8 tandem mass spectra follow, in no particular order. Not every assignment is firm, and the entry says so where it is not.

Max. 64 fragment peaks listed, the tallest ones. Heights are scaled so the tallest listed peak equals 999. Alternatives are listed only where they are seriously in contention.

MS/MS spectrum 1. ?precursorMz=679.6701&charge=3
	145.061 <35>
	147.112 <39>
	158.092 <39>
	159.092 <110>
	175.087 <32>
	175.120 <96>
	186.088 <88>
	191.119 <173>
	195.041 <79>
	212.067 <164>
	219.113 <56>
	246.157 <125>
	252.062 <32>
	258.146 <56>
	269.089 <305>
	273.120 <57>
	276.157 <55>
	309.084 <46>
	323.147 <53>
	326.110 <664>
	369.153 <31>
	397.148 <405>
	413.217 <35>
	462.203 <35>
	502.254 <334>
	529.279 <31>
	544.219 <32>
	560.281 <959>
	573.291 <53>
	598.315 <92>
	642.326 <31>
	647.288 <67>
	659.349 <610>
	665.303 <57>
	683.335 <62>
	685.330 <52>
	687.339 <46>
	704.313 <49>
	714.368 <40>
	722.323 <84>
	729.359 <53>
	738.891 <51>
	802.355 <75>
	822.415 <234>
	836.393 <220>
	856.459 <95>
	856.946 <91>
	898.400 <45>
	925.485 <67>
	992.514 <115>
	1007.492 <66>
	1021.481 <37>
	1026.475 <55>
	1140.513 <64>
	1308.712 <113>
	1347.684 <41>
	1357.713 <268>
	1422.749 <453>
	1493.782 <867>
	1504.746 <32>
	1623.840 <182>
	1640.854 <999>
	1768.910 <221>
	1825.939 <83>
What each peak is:
147.112: y(1) +K
276.157: y(2) +E
413.217: y(3) +H
642.326: y(6) +GAT
729.359: y(7) +S
925.485: y(9) +PV
598.315: y(11)²⁺ +NR
1308.712: y(12) +I
1422.749: y(13) +N
1493.782: y(14) +A
1640.854: y(15) +F
856.459: y(16)²⁺ +A
1768.910: y(17) +G
1825.939: y(18) +G
212.067: b(2) +N(-nh3)N
269.089: b(3) +G
326.110: b(4) +G
397.148: b(5) +A
544.219: b(6) +F
258.146: y(2)-H2O
738.891: y(14)-NH3²⁺
1623.840: y(15)-NH3
195.041: b(2)-NH3
252.062: b(3)-NH3
309.084: b(4)-NH3
369.153: a(5)
145.061: internal SG
158.092: internal AN-CO
186.088: internal AN
191.119: internal AF-CO
219.113: internal AF
Possible peptides:
  N(-nh3)NGGAFANINRPVSGATHEK 35%
  NN(-nh3)GGAFANINRPVSGATHEK 35%
Same sequence; the site is what is uncertain.

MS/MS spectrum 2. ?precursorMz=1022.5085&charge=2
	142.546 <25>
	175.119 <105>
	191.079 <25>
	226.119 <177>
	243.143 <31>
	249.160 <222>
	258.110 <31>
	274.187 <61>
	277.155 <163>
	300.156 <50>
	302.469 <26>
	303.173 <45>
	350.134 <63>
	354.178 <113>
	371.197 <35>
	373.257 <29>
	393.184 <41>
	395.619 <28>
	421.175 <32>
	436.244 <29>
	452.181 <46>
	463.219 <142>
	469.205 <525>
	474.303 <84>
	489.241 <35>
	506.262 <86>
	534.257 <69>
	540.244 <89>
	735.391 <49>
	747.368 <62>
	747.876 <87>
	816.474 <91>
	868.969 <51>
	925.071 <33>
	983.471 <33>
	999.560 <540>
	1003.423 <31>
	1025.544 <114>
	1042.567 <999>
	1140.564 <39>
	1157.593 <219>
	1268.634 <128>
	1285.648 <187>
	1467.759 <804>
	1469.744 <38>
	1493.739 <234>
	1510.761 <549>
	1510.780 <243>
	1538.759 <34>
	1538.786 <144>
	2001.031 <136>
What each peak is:
175.119: y(1) +R
274.187: y(2) +V
373.257: y(3) +V
474.303: y(4) +T
816.474: y(7) +GNK(carb)
1042.567: y(9) +PE
1157.593: y(10) +D
1285.648: y(11) +Q
1510.761: y(13) +PQ
277.155: b(2) +YL
463.219: b(4) +AD
534.257: b(5) +A
1025.544: y(9)-NH3
1140.564: y(10)-NH3
1268.634: y(11)-NH3
1493.739: y(13)-NH3
747.368: y(13)-NH3²⁺
249.160: a(2)
506.262: a(5)
226.119: internal PQ
258.110: internal ADA
300.156: internal LAD
354.178: internal PQQ
469.205: internal PQQD
747.876: y(13)-NH3²⁺+i
Possible peptides:
  YLADAPQQDPEGNK(carb)TVVR 90%
Monoisotopic mass: 2043.0021 Da; Bonds covered: 11 of 17

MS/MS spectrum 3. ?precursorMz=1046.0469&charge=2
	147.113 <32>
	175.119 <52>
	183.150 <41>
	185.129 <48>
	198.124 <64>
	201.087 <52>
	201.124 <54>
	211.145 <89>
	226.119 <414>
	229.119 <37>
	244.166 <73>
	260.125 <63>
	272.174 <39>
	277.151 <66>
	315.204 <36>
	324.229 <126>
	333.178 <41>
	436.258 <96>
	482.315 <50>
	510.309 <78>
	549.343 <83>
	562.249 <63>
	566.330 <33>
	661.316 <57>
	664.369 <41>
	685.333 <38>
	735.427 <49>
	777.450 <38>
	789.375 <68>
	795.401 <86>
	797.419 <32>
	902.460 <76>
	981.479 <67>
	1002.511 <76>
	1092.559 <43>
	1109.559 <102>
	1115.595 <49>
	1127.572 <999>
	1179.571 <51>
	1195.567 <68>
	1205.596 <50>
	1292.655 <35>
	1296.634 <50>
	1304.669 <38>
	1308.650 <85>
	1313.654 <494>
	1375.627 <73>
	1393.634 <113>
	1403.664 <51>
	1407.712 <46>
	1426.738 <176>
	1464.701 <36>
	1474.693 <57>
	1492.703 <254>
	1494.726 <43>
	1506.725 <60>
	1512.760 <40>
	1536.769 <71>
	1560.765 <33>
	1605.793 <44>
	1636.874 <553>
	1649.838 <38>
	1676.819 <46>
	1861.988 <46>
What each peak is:
147.113: y(1) +K
333.178: y(3) +GE
562.249: y(5) +ND
661.316: y(6) +V
789.375: y(7) +Q
902.460: y(8) +L
1127.572: y(10) +PQ
1313.654: y(11) +W
1426.738: y(12) +L
1636.874: y(14) +PL
1861.988: y(16) +PQ
229.119: b(2) +DL
664.369: b(6)
777.450: b(7) +L
1109.559: y(10)-H2O
1296.634: y(11)-NH3
201.124: a(2)
183.150: internal LP-CO
198.124: internal PQ-CO
211.145: internal LP
226.119: internal PQ
324.229: internal PLL
436.258: internal LPQP
510.309: internal PLLW
549.343: internal PQPLL
566.330: internal PQLQV
Possible peptides:
  DLPQPLLWPQLQVNDGEK via the M+1 peak 99%
Monoisotopic mass: 2089.0844 Da; Bonds covered: 11 of 17

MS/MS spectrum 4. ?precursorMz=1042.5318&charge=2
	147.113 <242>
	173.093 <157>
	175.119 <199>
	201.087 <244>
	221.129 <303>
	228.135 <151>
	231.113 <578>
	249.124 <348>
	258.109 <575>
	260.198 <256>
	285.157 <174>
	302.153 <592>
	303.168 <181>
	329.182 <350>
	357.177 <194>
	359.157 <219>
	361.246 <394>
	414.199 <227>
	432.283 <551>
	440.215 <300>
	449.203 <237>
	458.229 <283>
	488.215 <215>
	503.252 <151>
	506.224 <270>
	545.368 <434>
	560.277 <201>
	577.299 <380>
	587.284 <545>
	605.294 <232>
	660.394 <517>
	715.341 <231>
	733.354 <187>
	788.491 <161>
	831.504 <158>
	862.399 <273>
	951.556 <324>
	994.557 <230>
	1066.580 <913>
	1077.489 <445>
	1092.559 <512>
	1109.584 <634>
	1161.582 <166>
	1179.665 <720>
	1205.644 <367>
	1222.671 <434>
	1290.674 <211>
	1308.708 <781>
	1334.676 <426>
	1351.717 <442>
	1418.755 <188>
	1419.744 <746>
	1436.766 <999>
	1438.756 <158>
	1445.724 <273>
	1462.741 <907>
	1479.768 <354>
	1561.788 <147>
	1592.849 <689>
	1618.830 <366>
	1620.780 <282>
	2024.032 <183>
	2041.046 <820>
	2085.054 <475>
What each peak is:
147.113: y(1) +K
260.198: y(2) +L
361.246: y(3) +T
432.283: y(4) +A
545.368: y(5) +I
660.394: y(6) +D
831.504: y(7) +K(carb)
994.557: y(8) +Y
1109.584: y(9) +D
1222.671: y(10) +I
1351.717: y(11) +E
1479.768: y(12) +Q
249.124: b(2) +FT
449.203: b(4) +AE
506.224: b(5) +G
605.294: b(6) +V
733.354: b(7) +Q
862.399: b(8) +E
1092.559: y(9)-NH3
1205.644: y(10)-NH3
1334.676: y(11)-NH3
1462.741: y(12)-NH3
1618.830: y(14)-NH3
231.113: b(2)-H2O
302.153: b(3)-H2O
488.215: b(5)-H2O
587.284: b(6)-H2O
715.341: b(7)-H2O
221.129: a(2)
577.299: a(6)
173.093: internal TA
201.087: internal AE
228.135: internal VQ
258.109: internal QE
285.157: internal GVQ
357.177: internal VQE
359.157: internal TAEG
414.199: internal EGVQ
Possible peptides:
  FTAEGVQEIDYK(carb)DIATLK 90%
Monoisotopic mass: 2083.0474 Da; Bonds covered: 15 of 17

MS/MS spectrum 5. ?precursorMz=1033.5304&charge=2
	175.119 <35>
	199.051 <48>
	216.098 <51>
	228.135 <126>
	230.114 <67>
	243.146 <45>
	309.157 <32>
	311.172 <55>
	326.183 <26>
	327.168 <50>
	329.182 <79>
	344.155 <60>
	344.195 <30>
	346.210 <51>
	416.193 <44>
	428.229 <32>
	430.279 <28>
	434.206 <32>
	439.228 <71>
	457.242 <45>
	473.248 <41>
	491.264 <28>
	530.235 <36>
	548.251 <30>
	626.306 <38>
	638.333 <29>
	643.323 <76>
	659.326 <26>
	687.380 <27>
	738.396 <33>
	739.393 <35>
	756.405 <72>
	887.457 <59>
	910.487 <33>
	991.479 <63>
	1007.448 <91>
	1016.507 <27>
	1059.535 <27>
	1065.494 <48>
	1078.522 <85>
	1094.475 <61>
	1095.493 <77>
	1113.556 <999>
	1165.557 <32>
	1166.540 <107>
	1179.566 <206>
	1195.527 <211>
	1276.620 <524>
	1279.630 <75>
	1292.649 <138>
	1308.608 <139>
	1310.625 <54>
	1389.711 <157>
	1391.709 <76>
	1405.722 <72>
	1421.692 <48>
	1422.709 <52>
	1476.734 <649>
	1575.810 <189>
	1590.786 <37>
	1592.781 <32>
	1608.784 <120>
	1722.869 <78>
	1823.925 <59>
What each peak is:
175.119: y(1) +R
430.279: y(4) +AIA
687.380: y(6) +QE
887.457: y(8) +AE
1016.507: y(9) +E
1113.556: y(10) +P
1276.620: y(11) +Y
1389.711: y(12) +L
1476.734: y(13) +S
1575.810: y(14) +V
1722.869: y(15) +F
1823.925: y(16) +T
243.146: b(2) +K(carb)A
344.195: b(3) +T
491.264: b(4) +F
326.183: b(3)-H2O
327.168: b(3)-NH3
473.248: b(4)-H2O
Possible peptides:
  K(carb)ATFVSLYPEAEQEAIAR 90%
Monoisotopic mass: 2065.0480 Da; Bonds covered: 12 of 17

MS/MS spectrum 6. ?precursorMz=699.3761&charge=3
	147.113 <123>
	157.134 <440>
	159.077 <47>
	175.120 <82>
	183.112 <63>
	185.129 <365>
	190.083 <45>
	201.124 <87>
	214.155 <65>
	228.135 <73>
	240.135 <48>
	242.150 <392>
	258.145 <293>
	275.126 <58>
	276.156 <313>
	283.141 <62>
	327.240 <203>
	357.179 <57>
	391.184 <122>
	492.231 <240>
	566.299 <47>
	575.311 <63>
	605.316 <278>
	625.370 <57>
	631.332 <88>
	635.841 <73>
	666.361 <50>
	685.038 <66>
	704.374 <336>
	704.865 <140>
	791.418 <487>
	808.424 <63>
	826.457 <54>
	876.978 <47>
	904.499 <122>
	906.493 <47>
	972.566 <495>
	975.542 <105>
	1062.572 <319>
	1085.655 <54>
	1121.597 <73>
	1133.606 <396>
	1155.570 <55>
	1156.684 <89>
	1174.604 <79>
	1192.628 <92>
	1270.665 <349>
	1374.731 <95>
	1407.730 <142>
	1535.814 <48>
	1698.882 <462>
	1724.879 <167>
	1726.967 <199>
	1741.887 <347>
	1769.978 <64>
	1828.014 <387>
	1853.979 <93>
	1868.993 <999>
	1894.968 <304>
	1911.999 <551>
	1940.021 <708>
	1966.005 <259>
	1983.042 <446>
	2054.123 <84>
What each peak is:
147.113: y(1) +K
276.156: y(2) +E
391.184: y(3) +D
492.231: y(4) +T
605.316: y(5) +L
791.418: y(7) +SV
904.499: y(8) +I
975.542: y(9) +A
1062.572: y(10) +S
1133.606: y(11) +A
1270.665: y(12) +H
635.841: y(12)²⁺
1407.730: y(13) +H
1741.887: y(15) +YK(carb)
1911.999: y(17) +GI
1983.042: y(18) +A
185.129: b(2) +IA
242.150: b(3) +G
826.457: b(7)
1121.597: b(10) +HAS
1192.628: b(11) +A
258.145: y(2)-H2O
1724.879: y(15)-NH3
1894.968: y(17)-NH3
1966.005: y(18)-NH3
1174.604: b(11)-H2O
1374.731: b(13)-H2O
157.134: a(2)
214.155: a(3)
159.077: internal AS
183.112: internal IS-H2O
201.124: internal IS
275.126: internal HH
Possible peptides:
  IAGIYK(carb)HHASAISVLTDEK 85%
Monoisotopic mass: 2095.1062 Da; Bonds covered: 16 of 18

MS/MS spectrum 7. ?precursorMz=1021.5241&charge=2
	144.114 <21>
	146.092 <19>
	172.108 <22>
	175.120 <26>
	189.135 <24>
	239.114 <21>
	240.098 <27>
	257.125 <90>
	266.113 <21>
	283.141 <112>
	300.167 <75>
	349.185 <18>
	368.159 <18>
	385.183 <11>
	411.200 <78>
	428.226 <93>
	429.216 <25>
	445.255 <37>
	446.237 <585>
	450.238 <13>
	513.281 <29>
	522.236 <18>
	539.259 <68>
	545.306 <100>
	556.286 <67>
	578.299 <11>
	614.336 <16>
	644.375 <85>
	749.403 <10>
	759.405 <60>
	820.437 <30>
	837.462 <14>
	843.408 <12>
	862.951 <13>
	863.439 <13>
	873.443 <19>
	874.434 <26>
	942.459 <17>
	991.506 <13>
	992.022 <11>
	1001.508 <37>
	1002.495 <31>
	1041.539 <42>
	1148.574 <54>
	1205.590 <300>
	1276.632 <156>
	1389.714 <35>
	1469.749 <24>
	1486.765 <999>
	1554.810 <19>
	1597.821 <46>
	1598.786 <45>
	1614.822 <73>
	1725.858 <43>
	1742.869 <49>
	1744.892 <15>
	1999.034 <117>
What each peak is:
175.120: y(1) +R
349.185: y(3) +SS
446.237: y(4) +P
545.306: y(5) +V
644.375: y(6) +V
759.405: y(7) +D
873.443: y(8) +N
1001.508: y(9) +Q
1148.574: y(10) +F
1205.590: y(11) +G
1276.632: y(12) +A
1389.714: y(13) +L
1486.765: y(14) +P
1614.822: y(15) +Q
1742.869: y(16) +Q
300.167: b(2) +K(carb)Q
428.226: b(3) +Q
556.286: b(4) +Q
837.462: b(7) +PLA
1041.539: b(9) +GF
1469.749: y(14)-NH3
1725.858: y(16)-NH3
862.951: y(16)-H2O²⁺
863.439: y(16)-NH3²⁺
283.141: b(2)-NH3
411.200: b(3)-NH3
539.259: b(4)-NH3
749.403: b(6)-NH3
820.437: b(7)-NH3
144.114: a(1)
257.125: internal QQ
385.183: internal QQQ
Possible peptides:
  K(carb)QQQPLAGFQNDVVPSSR 50%
  (carb)-KQQQPLAGFQNDVVPSSR 40%
Same sequence; the site is what is uncertain.

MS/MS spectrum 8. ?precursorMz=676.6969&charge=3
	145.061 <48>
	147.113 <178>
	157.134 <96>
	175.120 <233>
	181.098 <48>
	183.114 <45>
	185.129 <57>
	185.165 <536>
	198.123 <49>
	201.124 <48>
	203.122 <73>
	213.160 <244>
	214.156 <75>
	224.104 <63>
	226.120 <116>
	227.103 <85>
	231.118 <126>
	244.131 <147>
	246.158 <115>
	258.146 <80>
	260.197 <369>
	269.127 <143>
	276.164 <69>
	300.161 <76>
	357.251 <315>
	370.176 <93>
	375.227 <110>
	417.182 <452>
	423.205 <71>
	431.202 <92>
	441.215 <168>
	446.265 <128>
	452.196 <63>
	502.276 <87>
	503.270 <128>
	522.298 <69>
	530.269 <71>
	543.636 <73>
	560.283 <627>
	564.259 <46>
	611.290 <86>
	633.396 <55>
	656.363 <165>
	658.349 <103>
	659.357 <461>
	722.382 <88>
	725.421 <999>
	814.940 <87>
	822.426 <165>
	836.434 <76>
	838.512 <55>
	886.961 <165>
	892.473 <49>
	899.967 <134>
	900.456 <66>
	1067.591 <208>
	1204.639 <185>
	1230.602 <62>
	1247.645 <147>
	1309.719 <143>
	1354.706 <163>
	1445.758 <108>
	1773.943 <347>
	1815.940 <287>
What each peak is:
147.113: y(1) +K
375.227: y(3) +VE
522.298: y(4) +F
722.382: y(6) +AE
1247.645: y(11)
836.434: y(15)²⁺
1815.940: y(17) +SG
213.160: b(2) +VL
258.146: y(2)-H2O
1230.602: y(11)-NH3
899.967: y(17)-NH3²⁺
185.165: a(2)
Possible peptides:
  VLSGPQAKPAGDK(cam)AEFVEK 25%
  VLSGPQAKPAGD(cam)KAEFVEK 10%
Same sequence; the site is what is uncertain.

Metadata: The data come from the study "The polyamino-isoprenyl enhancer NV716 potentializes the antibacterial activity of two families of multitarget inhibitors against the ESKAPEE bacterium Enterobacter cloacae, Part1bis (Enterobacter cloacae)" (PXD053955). Species sampled: Enterobacter cloacae. Peptides were generated by digestion with trypsin. Spectra from Q Exactive Plus. The software merged each recognised isotope cluster into one peak at charge 1.